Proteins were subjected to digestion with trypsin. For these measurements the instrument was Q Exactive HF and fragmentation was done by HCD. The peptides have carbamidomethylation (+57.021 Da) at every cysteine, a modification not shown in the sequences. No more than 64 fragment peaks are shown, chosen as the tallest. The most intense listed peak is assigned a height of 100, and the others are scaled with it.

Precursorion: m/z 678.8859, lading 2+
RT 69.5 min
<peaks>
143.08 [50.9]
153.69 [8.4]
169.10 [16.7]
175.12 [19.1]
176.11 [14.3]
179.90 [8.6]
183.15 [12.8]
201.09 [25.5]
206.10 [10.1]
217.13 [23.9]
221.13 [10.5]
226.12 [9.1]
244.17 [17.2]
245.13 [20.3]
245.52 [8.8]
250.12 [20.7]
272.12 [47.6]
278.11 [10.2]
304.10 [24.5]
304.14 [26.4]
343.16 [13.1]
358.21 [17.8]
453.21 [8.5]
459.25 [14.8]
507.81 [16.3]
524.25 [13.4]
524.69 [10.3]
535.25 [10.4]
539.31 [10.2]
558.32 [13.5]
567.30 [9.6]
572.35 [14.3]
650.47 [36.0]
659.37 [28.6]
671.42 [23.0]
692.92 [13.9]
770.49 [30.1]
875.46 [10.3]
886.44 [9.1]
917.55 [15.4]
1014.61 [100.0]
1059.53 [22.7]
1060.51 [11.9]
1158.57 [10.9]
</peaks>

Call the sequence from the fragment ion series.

Precursor: m/z 678.8859; charge: 2+; neutral mass: 1355.757 Da.

Reading from the C-terminal end, the y series starts at water plus a proton (19.018):
y1 175.12: +156.10 = R
y? 572.35: +397.23 = an open gap
y? 671.42: +99.07 = V
y? 770.49: +99.07 = V
y? 917.55: +147.06 = F
y? 1014.61: +97.06 = P
From the last y ion to the intact peptide (MH+): 342.15 = an open gap

b-ion series, N-terminus onward, starting at 1.007 (a proton):
b2 143.08: +142.07 = possibly A + A
b3 272.12: +129.04 = E
b4 343.16: +71.04 = A

The steps fix (142.07 Da)EAPFVV(397.23 Da)R, where a mass stands for residues that they leave open.

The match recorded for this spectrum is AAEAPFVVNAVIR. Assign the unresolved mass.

The gap of 142.07 is AA, calculated 142.074.
The gap of 397.23 is NAVI, calculated 397.233.
Peptide mass: 1355.756 Da (calculated).

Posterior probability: 99%
Annotated peaks:
- 143.08: b2
- 175.12: y1
- 272.12: b3
- 343.16: b4
- 507.81: y9 2+
- 572.35: y5
- 671.42: y6
- 770.49: y7
- 917.55: y8
- 1014.61: y9